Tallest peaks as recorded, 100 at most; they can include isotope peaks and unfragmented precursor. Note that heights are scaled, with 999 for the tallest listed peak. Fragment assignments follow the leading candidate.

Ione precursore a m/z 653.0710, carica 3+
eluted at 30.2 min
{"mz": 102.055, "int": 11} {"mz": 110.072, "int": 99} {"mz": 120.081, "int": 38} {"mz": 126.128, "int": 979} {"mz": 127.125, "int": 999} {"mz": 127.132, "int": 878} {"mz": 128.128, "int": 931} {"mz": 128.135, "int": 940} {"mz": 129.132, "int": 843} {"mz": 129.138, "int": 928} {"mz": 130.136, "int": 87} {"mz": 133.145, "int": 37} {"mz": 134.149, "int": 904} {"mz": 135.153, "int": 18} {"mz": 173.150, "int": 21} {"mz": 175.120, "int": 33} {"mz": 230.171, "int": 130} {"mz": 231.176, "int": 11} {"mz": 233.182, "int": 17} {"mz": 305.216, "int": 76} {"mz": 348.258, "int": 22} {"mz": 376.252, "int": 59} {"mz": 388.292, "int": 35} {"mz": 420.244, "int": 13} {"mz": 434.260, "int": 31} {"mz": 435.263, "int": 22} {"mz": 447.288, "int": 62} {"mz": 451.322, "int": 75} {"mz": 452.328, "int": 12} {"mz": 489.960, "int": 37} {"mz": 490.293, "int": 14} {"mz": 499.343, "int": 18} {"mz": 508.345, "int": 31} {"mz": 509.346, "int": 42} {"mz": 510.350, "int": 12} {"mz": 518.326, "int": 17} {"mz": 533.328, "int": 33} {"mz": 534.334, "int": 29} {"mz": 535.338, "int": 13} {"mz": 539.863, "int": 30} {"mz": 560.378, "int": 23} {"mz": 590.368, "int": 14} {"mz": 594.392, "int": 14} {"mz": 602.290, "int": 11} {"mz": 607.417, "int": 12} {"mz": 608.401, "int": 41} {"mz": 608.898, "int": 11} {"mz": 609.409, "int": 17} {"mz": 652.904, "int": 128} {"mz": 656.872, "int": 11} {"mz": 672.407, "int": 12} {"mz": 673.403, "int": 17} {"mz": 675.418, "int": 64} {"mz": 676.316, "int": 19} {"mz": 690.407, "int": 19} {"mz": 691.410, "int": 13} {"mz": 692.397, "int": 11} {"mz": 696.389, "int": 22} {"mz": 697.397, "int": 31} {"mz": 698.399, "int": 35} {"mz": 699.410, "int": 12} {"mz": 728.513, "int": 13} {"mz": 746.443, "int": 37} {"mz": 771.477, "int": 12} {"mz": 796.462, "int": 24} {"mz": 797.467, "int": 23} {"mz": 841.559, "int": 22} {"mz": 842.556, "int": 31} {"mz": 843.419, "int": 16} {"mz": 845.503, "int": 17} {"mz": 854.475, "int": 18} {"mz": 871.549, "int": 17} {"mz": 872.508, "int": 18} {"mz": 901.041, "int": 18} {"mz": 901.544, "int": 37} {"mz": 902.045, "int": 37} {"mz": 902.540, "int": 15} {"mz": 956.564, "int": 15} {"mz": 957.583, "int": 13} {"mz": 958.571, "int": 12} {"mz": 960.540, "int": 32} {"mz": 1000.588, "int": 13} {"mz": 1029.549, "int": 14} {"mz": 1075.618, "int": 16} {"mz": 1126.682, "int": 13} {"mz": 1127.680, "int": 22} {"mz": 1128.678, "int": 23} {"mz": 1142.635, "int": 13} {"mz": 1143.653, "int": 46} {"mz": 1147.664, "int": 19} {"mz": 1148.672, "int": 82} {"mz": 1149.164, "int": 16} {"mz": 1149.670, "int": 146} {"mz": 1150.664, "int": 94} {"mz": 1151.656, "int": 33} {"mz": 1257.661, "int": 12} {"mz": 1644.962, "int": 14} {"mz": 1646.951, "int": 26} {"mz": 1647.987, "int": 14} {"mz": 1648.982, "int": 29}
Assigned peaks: reporter at 126.13, reporter at 127.13, reporter at 127.13, reporter at 128.13, reporter at 128.14, reporter at 129.13, reporter at 129.14, reporter at 130.14, reporter at 133.15, reporter at 134.15, reporter at 135.15, intact tag at 305.22, a1 at 348.26, b1 at 376.25, b2 at 447.29, y1 at 451.32, y1 M+1 at 452.33, y3++ at 499.34, b3 at 560.38, y7-H2O++ at 690.41, b5 at 746.44, b6 at 845.50, b7 at 960.54
Rank 1: [TMTpro]-AAIDAVDNK[TMTpro]K[TMTpro], probability 99%
Modifications: a TMTpro tag on the N-terminus, a TMTpro tag on K9 and a TMTpro tag on K10
Molecular formula: C68[13C]21H152N16[15N]6O25
Precursor mass error: +4.4 ppm
Share of listed intensity explained: 78%
From protein: Ankyrin repeat and IBR domain-containing protein 1 (Ankib1, Q6ZPS6)
Taxon: Mus musculus
Neutral mass: 1956.191 Da

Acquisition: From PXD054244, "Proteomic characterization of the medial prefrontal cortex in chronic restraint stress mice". The analysed material came from Mus musculus. Sample details: material: medial prefrontal cortex. The protease here was trypsin. Analysis was carried out on Orbitrap Fusion Lumos.